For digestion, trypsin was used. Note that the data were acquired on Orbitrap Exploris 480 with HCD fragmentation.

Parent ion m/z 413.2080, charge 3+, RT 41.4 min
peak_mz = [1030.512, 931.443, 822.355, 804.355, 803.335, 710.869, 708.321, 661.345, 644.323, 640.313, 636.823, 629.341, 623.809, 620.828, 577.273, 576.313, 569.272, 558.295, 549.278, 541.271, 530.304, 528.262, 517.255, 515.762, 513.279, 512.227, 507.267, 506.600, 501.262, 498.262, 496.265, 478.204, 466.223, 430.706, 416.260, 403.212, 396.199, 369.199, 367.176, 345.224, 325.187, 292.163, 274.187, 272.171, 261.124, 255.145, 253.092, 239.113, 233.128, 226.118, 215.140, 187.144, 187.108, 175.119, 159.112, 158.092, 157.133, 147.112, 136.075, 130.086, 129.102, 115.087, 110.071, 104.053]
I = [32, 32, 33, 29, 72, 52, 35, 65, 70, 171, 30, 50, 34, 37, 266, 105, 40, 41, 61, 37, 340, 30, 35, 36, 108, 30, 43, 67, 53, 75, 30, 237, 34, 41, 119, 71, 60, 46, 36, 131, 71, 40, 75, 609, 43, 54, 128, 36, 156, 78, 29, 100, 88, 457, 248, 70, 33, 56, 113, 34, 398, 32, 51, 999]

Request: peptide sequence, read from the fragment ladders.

With a charge of 3+, the precursor at m/z 413.2080 amounts to 1236.602 Da as a neutral molecule.

Take water plus a proton (19.018) as the start and read the y series from the C-terminus:
y1 175.119: +156.101 = R
y2 274.187: +99.068 = V
y3 345.224: +71.037 = A
y4 416.260: +71.036 = A
y5 530.304: +114.044 = N
y6 661.345: +131.041 = M
Delta (MH+ - last y): 576.26 = residues left unassigned

Beginning at a proton (1.007), read the b ions from the N-terminus:
b2 253.092: +252.085 = a gap that may be D + H (this step gives no order)
b4 478.204: +225.112 = a gap that may be P + Q (this step gives no order)
b5 577.273: +99.069 = V
b7 822.355: +245.082 = a gap that may be M + N (this step gives no order)

These singly charged ions give only part of the sequence: [gap 252.085][gap 225.112]VMNAAVR.

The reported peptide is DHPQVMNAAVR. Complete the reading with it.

252.085: DH, 252.086 by calculation
225.112: PQ, 225.111 by calculation
The peptide's calculated mass is 1236.603 Da.

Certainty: almost certain, 99%
Peak labels: 175.119 -> y1, 274.187 -> y2, 345.224 -> y3, 416.260 -> y4, 530.304 -> y5, 661.345 -> y6, 253.092 -> b2, 478.204 -> b4, 577.273 -> b5, 822.355 -> b7, 158.092 -> y1-17, 513.279 -> y5-17, 644.323 -> y6-17, 549.278 -> a5, 226.118 -> internal PQ, 325.187 -> internal PQV, 104.053 -> imm M, 110.071 -> imm H